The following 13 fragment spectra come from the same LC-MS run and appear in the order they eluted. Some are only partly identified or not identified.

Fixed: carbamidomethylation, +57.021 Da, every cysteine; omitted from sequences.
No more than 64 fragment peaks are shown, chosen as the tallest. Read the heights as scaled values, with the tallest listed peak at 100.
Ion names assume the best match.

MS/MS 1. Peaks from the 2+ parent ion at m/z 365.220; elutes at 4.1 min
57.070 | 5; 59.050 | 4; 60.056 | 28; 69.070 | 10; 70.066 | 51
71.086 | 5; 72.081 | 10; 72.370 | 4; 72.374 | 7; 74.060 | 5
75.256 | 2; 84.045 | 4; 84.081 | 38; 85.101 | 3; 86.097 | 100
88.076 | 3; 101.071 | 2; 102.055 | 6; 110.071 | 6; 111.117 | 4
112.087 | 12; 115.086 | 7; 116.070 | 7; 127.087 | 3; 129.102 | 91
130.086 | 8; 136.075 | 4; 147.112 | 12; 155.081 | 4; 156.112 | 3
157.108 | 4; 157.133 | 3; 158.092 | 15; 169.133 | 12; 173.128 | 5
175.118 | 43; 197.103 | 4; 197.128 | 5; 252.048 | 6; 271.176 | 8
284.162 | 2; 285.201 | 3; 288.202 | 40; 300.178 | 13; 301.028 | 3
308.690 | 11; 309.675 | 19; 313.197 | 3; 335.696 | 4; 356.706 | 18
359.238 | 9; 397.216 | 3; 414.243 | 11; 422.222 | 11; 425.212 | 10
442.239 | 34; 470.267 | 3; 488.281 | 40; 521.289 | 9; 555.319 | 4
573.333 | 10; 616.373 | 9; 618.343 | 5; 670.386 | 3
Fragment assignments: -
Ranked matches: unknown
Neutral mass: 728.425 Da

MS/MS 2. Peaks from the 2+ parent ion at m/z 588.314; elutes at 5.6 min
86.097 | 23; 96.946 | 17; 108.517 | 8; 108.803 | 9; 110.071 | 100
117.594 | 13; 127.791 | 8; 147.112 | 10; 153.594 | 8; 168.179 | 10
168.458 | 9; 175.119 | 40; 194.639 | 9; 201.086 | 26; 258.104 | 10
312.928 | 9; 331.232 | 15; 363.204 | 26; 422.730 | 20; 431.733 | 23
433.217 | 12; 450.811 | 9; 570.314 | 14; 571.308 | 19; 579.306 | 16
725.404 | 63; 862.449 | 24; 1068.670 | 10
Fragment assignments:
175.119 y1 +R
725.404 y6
363.204 y6^2
862.449 y7 +H
431.733 y7^2
201.086 b2 +EA
571.308 y5-NH3
422.730 y7-H2O^2
433.217 b4-H2O
579.306 precursor-H2O^2
86.097 immonium L/I
110.071 immonium H
Ranked matches:
- EAIHHTAQIR: 0.90
Modified residues: none | Neutral mass: 1174.613 Da

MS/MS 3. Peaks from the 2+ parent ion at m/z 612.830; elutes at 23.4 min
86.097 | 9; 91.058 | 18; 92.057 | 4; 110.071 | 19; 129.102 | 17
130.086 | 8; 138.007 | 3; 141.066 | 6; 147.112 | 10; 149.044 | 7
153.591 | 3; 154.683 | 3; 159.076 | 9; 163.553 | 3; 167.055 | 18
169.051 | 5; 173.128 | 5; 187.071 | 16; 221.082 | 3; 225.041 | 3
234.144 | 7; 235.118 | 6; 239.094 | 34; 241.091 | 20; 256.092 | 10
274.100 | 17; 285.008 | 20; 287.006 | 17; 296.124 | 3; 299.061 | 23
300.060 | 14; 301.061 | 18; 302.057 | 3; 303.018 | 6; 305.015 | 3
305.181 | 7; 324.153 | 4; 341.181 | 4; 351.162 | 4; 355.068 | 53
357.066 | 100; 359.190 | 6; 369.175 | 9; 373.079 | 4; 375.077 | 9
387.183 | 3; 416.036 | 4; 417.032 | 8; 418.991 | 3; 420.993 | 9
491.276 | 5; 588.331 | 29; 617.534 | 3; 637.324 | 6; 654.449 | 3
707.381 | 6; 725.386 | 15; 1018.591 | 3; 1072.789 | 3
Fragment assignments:
147.112 y1 +K
234.144 y2 +S
305.181 y3 +A
491.276 y5 +SV
588.331 y6 +P
725.386 y7 +H
187.071 b2 +GE
274.100 b3 +S
387.183 b4 +L
637.324 b6 +IH
129.102 y1-H2O
130.086 y1-NH3
707.381 y7-H2O
256.092 b3-H2O
369.175 b4-H2O
159.076 a2
359.190 a4
86.097 immonium L/I
110.071 immonium H
Ranked matches:
- GESLIHPSVASK: 0.99
Modified residues: none | Neutral mass: 1223.645 Da

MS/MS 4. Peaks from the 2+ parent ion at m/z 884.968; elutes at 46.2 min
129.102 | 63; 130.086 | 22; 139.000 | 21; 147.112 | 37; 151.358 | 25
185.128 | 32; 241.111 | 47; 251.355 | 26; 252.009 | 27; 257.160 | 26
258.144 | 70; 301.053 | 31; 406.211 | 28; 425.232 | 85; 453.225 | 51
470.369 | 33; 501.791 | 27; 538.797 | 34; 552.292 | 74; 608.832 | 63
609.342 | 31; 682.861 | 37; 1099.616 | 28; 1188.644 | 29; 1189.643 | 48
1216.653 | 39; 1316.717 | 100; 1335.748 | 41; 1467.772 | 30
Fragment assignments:
147.112 y1 +K
406.211 y3 +MQ
1316.717 y11
185.128 b2 +IA
453.225 b4 +MH
552.292 b10^2
1216.653 b11 +L
608.832 b11^2
129.102 y1-H2O
130.086 y1-NH3
257.160 y2-H2O
258.144 y2-NH3
425.232 a4
Ranked matches:
- IAMHPSRPNVLFMQK: 0.90
Modified residues: none | Neutral mass: 1767.921 Da

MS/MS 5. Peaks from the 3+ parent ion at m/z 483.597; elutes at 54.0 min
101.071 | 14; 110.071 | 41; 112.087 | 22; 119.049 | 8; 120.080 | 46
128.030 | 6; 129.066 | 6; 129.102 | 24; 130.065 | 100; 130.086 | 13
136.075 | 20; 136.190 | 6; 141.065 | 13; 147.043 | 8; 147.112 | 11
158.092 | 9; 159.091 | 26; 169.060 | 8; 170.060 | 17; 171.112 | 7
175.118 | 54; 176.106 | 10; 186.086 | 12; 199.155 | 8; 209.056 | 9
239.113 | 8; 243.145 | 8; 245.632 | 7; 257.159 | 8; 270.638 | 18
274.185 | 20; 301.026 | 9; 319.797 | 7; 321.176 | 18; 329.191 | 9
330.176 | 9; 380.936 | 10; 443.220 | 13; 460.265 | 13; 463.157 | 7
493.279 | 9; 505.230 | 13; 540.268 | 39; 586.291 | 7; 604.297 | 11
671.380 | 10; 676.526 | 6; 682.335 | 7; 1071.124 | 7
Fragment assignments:
175.118 y1 +R
443.220 y3 +MH
540.268 y4 +P
270.638 y4^2
493.279 b4
158.092 y1-NH3
110.071 immonium H
112.087 immonium R-NH3
120.080 immonium F
Ranked matches:
- LLHEIFGVPMHR: 0.90
Modified residues: none | Neutral mass: 1447.769 Da

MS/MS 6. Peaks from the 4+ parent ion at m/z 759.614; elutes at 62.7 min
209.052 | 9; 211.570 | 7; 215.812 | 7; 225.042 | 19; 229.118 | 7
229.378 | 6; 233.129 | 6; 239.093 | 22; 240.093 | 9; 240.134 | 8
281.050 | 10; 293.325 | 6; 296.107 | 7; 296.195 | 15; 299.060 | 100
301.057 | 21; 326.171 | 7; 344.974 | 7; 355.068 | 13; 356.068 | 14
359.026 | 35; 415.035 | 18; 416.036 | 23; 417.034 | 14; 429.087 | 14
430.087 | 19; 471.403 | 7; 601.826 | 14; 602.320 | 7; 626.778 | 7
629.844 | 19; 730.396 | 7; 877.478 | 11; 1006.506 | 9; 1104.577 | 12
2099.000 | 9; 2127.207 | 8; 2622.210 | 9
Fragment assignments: -
Ranked matches: unidentified
Neutral mass: 3034.427 Da

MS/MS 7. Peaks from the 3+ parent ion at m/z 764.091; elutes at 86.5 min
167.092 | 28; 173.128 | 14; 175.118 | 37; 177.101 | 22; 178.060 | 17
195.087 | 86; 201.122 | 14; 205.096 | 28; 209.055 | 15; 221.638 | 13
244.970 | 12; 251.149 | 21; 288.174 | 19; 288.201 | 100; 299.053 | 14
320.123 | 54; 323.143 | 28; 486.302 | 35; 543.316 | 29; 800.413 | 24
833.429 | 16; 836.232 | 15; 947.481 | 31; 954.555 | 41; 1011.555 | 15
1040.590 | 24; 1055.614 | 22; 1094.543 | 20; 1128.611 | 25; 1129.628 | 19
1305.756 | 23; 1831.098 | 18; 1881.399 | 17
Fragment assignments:
175.118 y1 +R
288.201 y2 +L
954.555 y8
1055.614 y9 +T
1305.756 y11 +HL
195.087 b2 +GH
323.143 b3 +Q
167.092 a2
251.149 internal HL
Ranked matches:
- GHQALLDHLHLTPLLDLDLR: 0.90
Modified residues: none | Neutral mass: 2289.251 Da

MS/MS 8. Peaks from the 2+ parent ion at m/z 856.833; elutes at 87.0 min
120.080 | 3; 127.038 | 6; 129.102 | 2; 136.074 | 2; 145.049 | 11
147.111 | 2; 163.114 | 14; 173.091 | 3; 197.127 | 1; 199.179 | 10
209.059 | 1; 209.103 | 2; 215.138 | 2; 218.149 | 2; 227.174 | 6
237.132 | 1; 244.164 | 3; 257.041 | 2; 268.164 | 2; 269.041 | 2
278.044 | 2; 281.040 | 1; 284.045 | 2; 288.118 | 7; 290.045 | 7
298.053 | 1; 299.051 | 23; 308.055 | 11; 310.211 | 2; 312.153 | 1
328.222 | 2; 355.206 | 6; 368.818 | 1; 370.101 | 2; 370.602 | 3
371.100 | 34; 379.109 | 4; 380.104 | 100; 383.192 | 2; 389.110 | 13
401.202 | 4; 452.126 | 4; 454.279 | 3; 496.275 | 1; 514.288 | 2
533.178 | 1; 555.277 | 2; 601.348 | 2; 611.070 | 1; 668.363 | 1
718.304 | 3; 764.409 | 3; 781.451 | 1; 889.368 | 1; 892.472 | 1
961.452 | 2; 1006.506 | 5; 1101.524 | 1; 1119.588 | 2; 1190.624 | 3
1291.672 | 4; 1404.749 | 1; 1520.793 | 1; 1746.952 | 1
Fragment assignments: -
Ranked matches: no reliable match
Neutral mass: 1711.651 Da

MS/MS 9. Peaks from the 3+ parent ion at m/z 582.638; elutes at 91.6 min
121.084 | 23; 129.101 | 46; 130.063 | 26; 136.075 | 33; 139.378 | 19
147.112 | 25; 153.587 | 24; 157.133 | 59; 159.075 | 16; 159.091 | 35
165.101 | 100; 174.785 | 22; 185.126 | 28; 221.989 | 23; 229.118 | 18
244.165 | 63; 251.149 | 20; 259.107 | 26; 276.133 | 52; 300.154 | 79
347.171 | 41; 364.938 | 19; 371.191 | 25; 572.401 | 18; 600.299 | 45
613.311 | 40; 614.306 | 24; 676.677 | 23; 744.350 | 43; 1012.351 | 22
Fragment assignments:
147.112 y1 +K
244.165 y2 +P
276.133 b2 +FQ
347.171 b3 +A
129.101 y1-H2O
259.107 b2-NH3
Ranked matches:
- FQAIDALMTNFHLPK: 0.85
- something unlisted: 0.15
Modified residues: none | Neutral mass: 1744.892 Da

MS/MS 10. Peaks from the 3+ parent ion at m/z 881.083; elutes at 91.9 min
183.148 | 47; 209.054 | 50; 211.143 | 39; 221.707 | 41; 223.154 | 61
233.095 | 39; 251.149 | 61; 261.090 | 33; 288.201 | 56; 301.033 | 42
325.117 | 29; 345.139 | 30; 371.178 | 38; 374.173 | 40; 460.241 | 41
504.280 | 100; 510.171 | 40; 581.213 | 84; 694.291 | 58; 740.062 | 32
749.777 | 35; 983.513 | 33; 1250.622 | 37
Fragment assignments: -
Ranked matches: no confident match
Neutral mass: 2640.227 Da

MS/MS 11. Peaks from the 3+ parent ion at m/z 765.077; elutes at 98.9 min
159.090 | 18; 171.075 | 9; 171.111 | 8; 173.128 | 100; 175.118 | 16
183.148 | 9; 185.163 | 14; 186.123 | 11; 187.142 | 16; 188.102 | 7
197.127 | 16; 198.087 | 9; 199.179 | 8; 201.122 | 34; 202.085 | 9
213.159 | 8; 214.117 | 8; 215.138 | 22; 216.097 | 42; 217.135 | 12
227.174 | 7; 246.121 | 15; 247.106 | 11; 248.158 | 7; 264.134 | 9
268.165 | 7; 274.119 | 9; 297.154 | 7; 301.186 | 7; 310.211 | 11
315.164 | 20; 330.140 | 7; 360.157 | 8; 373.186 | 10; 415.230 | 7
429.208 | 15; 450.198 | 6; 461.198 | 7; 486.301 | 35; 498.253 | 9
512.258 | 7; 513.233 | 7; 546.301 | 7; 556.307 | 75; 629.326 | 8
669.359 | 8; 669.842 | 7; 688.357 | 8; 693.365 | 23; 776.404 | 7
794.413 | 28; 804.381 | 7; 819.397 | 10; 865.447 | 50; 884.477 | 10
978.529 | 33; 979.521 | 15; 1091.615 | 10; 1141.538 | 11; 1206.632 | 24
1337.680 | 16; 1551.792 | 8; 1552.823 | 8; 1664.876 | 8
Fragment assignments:
301.186 y3 +GPK
556.307 y6 +PSA
693.365 y7 +H
794.413 y8 +T
865.447 y9 +A
978.529 y10 +L
1091.615 y11 +L
546.301 y11^2
1206.632 y12 +D
1337.680 y13 +M
1551.792 y15 +TL
776.404 y15^2
1664.876 y16 +I
201.122 b2 +SL
315.164 b3 +N
629.326 b6 +TNV
297.154 b3-H2O
513.233 b5-NH3
173.128 a2
185.163 internal VI-CO
186.123 internal NV-CO
187.142 internal IT-CO
188.102 internal NT-CO
197.127 internal IT-H2O
198.087 internal NT-H2O
199.179 internal LL-CO
213.159 internal VI
214.117 internal NV
215.138 internal IT
216.097 internal NT
227.174 internal LL
330.140 internal NTN
360.157 internal LMD
429.208 internal NTNV
Ranked matches:
- SLNTNVITLMDLLATHPSAGPK: 0.99
Modified residues: none | Neutral mass: 2292.209 Da

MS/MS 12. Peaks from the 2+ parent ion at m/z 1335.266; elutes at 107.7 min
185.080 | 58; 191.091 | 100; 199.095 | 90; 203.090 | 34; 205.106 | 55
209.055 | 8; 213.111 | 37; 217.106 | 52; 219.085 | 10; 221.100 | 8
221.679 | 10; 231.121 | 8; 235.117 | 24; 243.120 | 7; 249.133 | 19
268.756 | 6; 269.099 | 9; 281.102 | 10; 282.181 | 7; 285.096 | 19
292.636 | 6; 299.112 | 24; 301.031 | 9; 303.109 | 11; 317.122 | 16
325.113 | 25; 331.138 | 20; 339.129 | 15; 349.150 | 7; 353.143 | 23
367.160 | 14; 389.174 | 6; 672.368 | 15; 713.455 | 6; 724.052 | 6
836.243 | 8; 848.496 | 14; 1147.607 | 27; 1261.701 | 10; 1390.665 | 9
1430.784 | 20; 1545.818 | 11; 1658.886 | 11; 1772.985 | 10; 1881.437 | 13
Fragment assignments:
848.496 y8
1147.607 y11 +PSD
1430.784 y14 +GLL
1545.818 y15 +D
1658.886 y16 +L
Ranked matches:
- LIPALYNLLLDGLLPSDYAVLGLGR: 0.60
- something unlisted: 0.40
Neutral mass: 2668.517 Da

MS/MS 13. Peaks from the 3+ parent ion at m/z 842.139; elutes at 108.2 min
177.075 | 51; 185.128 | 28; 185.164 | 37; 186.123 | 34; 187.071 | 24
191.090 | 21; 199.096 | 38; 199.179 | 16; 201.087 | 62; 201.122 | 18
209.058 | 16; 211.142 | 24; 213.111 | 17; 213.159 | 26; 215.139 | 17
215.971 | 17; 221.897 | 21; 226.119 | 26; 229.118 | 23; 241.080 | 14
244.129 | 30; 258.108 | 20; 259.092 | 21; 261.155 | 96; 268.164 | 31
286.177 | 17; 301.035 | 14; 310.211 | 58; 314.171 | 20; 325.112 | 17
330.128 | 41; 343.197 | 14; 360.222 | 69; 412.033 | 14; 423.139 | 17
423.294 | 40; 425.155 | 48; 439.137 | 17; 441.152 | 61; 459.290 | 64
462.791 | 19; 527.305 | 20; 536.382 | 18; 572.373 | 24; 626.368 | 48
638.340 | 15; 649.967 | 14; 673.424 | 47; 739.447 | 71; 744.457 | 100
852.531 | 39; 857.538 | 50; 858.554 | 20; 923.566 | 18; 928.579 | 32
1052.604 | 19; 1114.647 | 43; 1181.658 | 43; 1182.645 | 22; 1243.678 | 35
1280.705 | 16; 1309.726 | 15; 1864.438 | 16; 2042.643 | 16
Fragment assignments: -
Ranked matches: unknown
Neutral mass: 2523.395 Da
Part of the spectrum fits: MGKPLVIIAEEVEGEALATLVVNK [z=3] - y2 261.155, y3 360.222, y4 459.290, y5 572.373, b6 626.368, y6 673.424, y7 744.457, y9 928.579, y11 1114.647, b11 1181.658

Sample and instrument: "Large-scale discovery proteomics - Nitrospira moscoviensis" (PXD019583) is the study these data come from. Taxon: Nitrospira moscoviensis. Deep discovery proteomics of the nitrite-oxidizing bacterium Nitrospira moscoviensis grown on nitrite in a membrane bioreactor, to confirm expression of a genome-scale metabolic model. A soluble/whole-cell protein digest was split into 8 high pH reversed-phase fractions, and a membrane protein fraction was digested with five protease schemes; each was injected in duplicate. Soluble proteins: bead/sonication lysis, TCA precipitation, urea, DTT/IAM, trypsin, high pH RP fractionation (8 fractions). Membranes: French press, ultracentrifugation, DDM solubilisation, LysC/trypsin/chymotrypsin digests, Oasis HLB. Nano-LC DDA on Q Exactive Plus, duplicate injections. Sample details: run type: fraction series; strain: M-1; genome: NZ_CP011801.1; material: cells; medium: NOB mineral salts medium with nitrite; setting: membrane bioreactor, steady state; extract: soluble protein fraction, high pH reversed-phase fractionated; fraction: high pH fraction 8. Protein digestion was performed with trypsin.